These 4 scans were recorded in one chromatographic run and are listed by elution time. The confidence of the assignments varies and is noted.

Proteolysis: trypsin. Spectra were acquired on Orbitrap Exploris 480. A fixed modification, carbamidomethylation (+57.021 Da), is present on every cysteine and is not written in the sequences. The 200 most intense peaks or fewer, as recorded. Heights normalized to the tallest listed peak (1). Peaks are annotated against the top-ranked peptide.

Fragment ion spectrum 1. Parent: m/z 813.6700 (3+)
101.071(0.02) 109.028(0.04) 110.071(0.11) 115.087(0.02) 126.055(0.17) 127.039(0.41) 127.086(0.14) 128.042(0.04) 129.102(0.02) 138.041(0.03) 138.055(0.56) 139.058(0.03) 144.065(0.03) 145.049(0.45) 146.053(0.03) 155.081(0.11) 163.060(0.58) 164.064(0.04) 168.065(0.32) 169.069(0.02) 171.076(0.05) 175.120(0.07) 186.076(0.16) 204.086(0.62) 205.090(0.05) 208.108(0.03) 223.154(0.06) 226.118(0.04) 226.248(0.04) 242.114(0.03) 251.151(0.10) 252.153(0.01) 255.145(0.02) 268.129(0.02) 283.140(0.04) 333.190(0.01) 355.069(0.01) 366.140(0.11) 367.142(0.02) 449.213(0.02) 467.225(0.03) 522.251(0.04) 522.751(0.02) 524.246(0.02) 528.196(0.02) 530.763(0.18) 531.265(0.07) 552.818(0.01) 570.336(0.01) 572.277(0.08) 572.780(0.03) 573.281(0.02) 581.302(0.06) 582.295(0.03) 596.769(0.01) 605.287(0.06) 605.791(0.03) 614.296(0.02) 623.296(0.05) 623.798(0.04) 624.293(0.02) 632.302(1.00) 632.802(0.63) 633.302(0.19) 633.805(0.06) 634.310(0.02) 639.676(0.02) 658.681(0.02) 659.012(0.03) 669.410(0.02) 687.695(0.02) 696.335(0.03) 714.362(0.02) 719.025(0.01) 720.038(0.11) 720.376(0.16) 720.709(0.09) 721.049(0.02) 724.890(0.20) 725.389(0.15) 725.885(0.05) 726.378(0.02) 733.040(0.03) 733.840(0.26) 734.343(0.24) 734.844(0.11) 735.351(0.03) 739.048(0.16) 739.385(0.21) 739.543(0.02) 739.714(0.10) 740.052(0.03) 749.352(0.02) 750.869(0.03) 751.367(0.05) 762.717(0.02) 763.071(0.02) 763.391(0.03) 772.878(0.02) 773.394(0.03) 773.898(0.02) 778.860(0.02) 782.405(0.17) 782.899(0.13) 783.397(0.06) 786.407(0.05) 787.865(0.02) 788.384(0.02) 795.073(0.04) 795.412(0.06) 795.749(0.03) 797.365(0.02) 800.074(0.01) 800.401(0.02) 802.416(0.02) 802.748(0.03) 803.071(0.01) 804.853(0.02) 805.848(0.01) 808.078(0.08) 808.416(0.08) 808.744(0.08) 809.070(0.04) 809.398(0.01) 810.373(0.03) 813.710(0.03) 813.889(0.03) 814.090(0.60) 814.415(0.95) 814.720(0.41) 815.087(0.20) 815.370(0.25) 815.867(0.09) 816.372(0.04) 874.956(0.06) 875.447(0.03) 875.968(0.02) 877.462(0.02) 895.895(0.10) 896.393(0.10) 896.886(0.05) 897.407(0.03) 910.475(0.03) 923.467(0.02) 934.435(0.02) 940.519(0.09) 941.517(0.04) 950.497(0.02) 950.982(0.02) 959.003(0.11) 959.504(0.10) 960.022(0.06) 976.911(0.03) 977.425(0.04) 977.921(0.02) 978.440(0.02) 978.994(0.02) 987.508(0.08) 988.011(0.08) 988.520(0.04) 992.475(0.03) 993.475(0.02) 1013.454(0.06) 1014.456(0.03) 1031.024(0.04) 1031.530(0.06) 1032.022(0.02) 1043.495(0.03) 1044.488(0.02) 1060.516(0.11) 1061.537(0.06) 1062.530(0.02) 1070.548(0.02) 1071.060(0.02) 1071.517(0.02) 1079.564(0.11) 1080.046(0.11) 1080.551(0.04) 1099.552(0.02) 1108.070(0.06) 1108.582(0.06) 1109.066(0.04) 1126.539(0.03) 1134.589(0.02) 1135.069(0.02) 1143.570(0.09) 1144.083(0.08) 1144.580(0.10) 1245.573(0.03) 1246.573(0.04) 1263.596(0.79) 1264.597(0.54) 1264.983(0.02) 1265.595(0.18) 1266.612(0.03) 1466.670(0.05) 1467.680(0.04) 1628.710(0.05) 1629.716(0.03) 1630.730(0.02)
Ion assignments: 175.120 (y1+ +R), 581.302 (y5+), 696.335 (y6+ +D), 810.373 (y7+ +N), 923.467 (y8+ +L), 251.151 (b2+ +HL), 815.370 (b7+), 797.365 (b7-H2O+), 223.154 (a2+), 138.055 (oxonium HexNAc fragment), 144.065 (oxonium HexNAc fragment), 168.065 (oxonium HexNAc-2H2O), 186.076 (oxonium HexNAc-H2O), 204.086 (oxonium HexNAc), 366.140 (oxonium HexHexNAc), 528.196 (oxonium Hex2HexNAc), 530.763 (Y0++), 632.302 (Y1++), 733.840 (Y2++), 895.895 (Y4++), 976.911 (Y5++), 1060.516 (Y0+), 1263.596 (Y1+), 1466.670 (Y2+), 1628.710 (Y3+), 110.071 (H immonium), 139.058 (oxonium HexNAc fragment 13C), 169.069 (oxonium HexNAc-2H2O 13C), 205.090 (oxonium HexNAc 13C), 252.153 (b2+ 13C), 367.142 (oxonium HexHexNAc 13C), 531.265 (Y0++ 13C), 632.802 (Y1++ 13C), 633.302 (Y1++ 13C2), 633.805 (Y1++ 13C3), 734.343 (Y2++ 13C), 734.844 (Y2++ 13C2), 735.351 (Y2++ 13C3), 816.372 (b7+ 13C), 896.393 (Y4++ 13C), 1264.597 (Y1+ 13C), 1265.595 (Y1+ 13C2), 1467.680 (Y2+ 13C), 1629.716 (Y3+ 13C), 1630.730 (Y3+ 13C2)
Putative peptide: HLN(+1378.48)DTFSAR (very likely, 90%)
Modifications: an N-glycan of composition HexNAc2Hex6 on N3; Elemental formula: C97H155N17O55; Matched intensity: 42%; Observed mass: 2437.988 Da

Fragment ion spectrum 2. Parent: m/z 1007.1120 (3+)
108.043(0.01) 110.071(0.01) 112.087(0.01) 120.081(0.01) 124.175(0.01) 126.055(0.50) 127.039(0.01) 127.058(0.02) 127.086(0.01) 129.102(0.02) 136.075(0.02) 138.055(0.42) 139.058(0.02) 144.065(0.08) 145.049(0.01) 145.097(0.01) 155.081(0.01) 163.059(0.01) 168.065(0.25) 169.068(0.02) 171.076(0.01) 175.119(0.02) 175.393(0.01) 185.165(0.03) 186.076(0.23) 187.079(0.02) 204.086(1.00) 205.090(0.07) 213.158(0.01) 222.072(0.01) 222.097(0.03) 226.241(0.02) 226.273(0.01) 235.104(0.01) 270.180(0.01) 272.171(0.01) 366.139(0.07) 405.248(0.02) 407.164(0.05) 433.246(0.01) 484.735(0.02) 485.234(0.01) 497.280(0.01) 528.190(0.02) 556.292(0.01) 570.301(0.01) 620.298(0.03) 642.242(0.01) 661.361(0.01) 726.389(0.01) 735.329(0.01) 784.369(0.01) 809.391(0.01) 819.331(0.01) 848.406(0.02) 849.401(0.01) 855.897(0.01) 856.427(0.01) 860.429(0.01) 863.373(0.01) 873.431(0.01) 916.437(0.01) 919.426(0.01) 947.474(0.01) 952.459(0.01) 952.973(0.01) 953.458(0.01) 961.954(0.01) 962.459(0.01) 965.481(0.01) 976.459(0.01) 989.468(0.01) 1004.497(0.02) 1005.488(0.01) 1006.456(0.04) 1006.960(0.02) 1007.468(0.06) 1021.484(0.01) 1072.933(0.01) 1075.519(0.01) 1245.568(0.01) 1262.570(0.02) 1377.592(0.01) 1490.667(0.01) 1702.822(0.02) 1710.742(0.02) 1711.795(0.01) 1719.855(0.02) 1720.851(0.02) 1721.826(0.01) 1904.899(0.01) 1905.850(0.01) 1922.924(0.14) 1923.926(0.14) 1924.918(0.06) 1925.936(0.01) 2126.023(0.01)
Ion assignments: 175.119 (y1+ +R), 213.158 (b2+ +IV), 270.180 (b3+ +G), 433.246 (b4+ +Y), 976.459 (b9+), 1075.519 (b10+ +V), 1490.667 (y13-NH3+), 185.165 (a2+), 405.248 (a4+), 138.055 (oxonium HexNAc fragment), 144.065 (oxonium HexNAc fragment), 168.065 (oxonium HexNAc-2H2O), 186.076 (oxonium HexNAc-H2O), 204.086 (oxonium HexNAc), 366.139 (oxonium HexHexNAc), 528.190 (oxonium Hex2HexNAc), 860.429 (Y0++), 961.954 (Y1++), 1719.855 (Y0+), 1922.924 (Y1+), 112.087 (R-NH3 immonium), 136.075 (Y immonium), 139.058 (oxonium HexNAc fragment 13C), 169.068 (oxonium HexNAc-2H2O 13C), 187.079 (oxonium HexNAc-H2O 13C), 205.090 (oxonium HexNAc 13C), 962.459 (Y1++ 13C), 1720.851 (Y0+ 13C), 1923.926 (Y1+ 13C), 1924.918 (Y1+ 13C2), 1925.936 (Y1+ 13C3)
Putative peptide: IVGYLDEEGVLDQN(+1298.48)R selected as M+1 (very likely, 90%)
Modifications: an N-glycan of composition HexNAc4Hex3 on N14; Elemental formula: C124H200N24O62; Matched intensity: 67%; Observed mass: 3018.314 Da (M+1 peak)

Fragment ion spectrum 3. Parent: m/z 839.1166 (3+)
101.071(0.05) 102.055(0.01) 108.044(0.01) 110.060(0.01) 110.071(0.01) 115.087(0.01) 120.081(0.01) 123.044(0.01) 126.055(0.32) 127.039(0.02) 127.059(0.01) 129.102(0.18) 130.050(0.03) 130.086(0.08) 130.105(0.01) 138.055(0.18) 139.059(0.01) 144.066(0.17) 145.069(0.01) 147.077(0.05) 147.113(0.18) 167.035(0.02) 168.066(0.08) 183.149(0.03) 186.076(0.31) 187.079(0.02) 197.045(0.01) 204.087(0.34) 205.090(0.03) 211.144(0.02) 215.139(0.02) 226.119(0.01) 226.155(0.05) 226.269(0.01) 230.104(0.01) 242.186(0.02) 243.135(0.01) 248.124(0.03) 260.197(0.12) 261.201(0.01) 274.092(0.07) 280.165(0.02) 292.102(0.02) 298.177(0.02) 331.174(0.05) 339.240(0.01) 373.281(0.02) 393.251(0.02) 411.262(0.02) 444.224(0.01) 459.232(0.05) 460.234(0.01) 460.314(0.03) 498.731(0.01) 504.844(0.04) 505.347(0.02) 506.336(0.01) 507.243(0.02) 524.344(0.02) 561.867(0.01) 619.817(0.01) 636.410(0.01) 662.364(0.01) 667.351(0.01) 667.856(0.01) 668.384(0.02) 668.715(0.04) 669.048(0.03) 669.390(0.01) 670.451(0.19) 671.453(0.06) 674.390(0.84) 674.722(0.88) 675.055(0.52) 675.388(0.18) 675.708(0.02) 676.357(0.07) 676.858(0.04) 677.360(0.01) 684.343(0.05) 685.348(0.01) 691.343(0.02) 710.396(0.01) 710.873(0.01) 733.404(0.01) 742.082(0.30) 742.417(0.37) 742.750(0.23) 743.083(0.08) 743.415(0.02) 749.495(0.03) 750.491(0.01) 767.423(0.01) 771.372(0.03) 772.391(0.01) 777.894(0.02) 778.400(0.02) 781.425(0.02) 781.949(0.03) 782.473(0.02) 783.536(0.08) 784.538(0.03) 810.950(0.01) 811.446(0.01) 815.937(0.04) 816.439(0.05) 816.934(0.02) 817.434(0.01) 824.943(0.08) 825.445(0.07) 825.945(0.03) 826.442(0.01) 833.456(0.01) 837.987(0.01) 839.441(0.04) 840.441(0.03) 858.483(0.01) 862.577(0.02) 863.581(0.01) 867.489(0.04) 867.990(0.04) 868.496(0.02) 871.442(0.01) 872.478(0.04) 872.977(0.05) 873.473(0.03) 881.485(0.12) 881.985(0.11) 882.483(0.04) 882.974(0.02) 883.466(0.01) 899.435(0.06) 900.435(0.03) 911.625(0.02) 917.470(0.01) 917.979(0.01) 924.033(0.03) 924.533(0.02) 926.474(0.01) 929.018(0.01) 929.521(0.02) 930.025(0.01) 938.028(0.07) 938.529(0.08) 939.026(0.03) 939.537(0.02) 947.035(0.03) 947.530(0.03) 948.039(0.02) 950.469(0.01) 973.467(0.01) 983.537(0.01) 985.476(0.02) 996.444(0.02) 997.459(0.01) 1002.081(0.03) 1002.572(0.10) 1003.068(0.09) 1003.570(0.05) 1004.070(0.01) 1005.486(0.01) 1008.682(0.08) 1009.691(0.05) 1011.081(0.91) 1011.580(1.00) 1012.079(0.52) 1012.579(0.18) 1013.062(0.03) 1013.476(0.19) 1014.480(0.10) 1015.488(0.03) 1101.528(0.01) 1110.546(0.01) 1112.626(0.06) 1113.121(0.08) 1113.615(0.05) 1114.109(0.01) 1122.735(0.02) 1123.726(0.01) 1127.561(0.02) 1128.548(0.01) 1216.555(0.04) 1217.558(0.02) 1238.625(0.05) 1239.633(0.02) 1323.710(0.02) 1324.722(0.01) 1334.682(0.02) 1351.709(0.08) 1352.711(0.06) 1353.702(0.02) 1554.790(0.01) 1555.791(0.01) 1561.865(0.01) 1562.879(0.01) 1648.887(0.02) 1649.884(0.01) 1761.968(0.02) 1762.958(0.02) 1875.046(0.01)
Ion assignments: 147.113 (y1+ +K), 260.197 (y2+ +L), 373.281 (y3+ +I), 460.314 (y4+ +S), 670.451 (y6+ +PL), 783.536 (y7+ +L), 911.625 (y8+ +K), 1008.682 (y9+ +P), 504.844 (y9++), 1122.735 (y10+ +N), 561.867 (y10++), 331.174 (b3+ +SSR), 459.232 (b4+ +Q), 684.343 (b6+ +PQ), 771.372 (b7+ +S), 899.435 (b8+ +Q), 1013.476 (b9+ +N), 507.243 (b9++), 1238.625 (b11+ +PK), 1351.709 (b12+ +L), 676.357 (b12++), 781.425 (b14++ +PL), 1648.887 (b15+ +S), 824.943 (b15++), 1761.968 (b16+ +I), 881.485 (b16++), 1875.046 (b17+ +L), 938.028 (b17++), 129.102 (y1-H2O+), 130.086 (y1-NH3+), 242.186 (y2-H2O+), 996.444 (b9-NH3+), 1334.682 (b12-NH3+), 667.351 (b12-H2O++), 815.937 (b15-H2O++), 872.478 (b16-H2O++), 929.018 (b17-H2O++), 929.521 (b17-NH3++), 147.077 (a2+), 871.442 (a8+), 1323.710 (a12+), 138.055 (oxonium HexNAc fragment), 144.066 (oxonium HexNAc fragment), 168.066 (oxonium HexNAc-2H2O), 186.076 (oxonium HexNAc-H2O), 204.087 (oxonium HexNAc), 274.092 (oxonium NeuAc-H2O), 292.102 (oxonium NeuAc), 674.390 (Y0+++), 742.082 (Y1+++), 1011.081 (Y0++), 1112.626 (Y1++), 183.149 (int(LP-CO)), 211.144 (int(LP)), 226.119 (int(QP)), 226.155 (int(PK)), 280.165 (int(PLS-H2O)), 298.177 (int(PLS)), 339.240 (int(PKL)), 411.262 (int(LPLS)), 524.344 (int(PLSIL)), 636.410 (int(PKLPLS)), 101.071 (Q immonium), 130.105 (y1-H2O+ 13C), 139.059 (oxonium HexNAc fragment 13C), 145.069 (oxonium HexNAc fragment 13C), 187.079 (oxonium HexNAc-H2O 13C), 205.090 (oxonium HexNAc 13C), 261.201 (y2+ 13C), 460.234 (b4+ 13C), 505.347 (y9++ 13C), 667.856 (b12-H2O++ 13C), 671.453 (y6+ 13C), 674.722 (Y0+++ 13C), 675.055 (Y0+++ 13C2), 675.388 (Y0+++ 13C3), 676.858 (b12++ 13C), 677.360 (b12++ 13C2), 685.348 (b6+ 13C), 742.417 (Y1+++ 13C), 742.750 (Y1+++ 13C2), 743.083 (Y1+++ 13C3), 784.538 (y7+ 13C), 816.439 (b15-H2O++ 13C), 816.934 (b15-H2O++ 13C2), 817.434 (b15-H2O++ 13C3), 825.445 (b15++ 13C), 825.945 (b15++ 13C2), 826.442 (b15++ 13C3), 872.977 (b16-H2O++ 13C), 873.473 (b16-H2O++ 13C2), 881.985 (b16++ 13C), 882.483 (b16++ 13C2), 900.435 (b8+ 13C), 930.025 (b17-NH3++ 13C), 938.529 (b17++ 13C), 939.026 (b17++ 13C2), 1009.691 (y9+ 13C), 1011.580 (Y0++ 13C), 1012.079 (Y0++ 13C2), 1012.579 (Y0++ 13C3), 1014.480 (b9+ 13C), 1015.488 (b9+ 13C2), 1113.121 (Y1++ 13C), 1113.615 (Y1++ 13C2), 1114.109 (Y1++ 13C3), 1239.633 (b11+ 13C), 1324.722 (a12+ 13C), 1352.711 (b12+ 13C), 1649.884 (b15+ 13C), 1762.958 (b16+ 13C)
Putative peptide: SSRQPQSQNPKLPLSILK, carrying O-linked sugar of composition HexNAc1NeuAc1 (+494.175 Da) at an undetermined site (very likely, 90%)
Observed mass: 2514.328 Da

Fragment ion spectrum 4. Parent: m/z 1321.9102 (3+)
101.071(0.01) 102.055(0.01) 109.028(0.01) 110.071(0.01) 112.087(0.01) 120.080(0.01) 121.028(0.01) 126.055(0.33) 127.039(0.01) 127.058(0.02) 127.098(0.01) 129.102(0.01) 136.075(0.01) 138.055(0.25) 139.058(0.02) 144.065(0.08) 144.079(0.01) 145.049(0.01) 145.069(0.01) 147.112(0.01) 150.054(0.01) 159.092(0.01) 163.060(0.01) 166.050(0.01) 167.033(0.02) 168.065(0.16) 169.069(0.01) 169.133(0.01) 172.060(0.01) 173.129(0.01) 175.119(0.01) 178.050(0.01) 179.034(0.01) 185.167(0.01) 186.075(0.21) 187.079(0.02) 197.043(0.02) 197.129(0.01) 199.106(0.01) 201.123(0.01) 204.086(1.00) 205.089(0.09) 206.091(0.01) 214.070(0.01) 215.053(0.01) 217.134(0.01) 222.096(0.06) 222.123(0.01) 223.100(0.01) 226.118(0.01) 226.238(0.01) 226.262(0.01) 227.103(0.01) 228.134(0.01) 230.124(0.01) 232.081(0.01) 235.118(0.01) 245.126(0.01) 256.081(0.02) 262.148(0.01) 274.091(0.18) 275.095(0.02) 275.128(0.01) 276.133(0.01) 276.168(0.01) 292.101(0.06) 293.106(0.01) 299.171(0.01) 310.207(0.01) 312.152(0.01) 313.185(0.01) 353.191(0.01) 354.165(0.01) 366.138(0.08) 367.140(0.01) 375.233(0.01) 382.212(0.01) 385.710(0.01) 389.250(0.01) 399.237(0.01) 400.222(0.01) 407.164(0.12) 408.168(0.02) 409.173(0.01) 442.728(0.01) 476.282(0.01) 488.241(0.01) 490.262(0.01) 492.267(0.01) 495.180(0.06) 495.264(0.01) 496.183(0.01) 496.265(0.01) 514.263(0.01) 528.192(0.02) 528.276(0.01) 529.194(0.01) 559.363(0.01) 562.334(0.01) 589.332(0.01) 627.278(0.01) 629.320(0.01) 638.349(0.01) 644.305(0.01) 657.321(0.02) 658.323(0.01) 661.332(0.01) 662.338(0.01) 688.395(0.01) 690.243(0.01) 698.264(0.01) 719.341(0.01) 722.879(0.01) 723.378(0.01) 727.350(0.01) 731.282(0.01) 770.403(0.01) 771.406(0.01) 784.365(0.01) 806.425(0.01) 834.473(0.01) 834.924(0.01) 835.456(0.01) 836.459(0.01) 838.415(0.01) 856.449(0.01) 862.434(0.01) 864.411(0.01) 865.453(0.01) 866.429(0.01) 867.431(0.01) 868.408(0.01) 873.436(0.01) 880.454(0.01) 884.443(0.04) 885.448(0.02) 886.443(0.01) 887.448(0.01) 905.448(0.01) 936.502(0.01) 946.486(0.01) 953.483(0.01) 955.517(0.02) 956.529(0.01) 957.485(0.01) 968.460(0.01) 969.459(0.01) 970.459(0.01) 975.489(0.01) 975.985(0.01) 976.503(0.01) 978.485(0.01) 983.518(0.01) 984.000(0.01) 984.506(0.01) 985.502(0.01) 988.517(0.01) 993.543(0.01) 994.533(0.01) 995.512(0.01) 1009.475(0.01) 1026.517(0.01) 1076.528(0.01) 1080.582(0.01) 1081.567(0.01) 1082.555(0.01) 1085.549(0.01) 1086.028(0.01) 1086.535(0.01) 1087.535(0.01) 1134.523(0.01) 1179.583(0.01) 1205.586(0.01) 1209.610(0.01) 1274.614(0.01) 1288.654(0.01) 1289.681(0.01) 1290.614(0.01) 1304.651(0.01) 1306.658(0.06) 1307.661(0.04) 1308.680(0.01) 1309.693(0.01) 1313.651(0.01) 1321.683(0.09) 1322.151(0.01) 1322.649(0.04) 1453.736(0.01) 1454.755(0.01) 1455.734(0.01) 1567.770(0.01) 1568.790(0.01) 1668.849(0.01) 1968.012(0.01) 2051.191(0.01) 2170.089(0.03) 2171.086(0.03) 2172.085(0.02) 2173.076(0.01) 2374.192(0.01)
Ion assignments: none made
Putative peptide: no reliable match
Observed mass: 3962.709 Da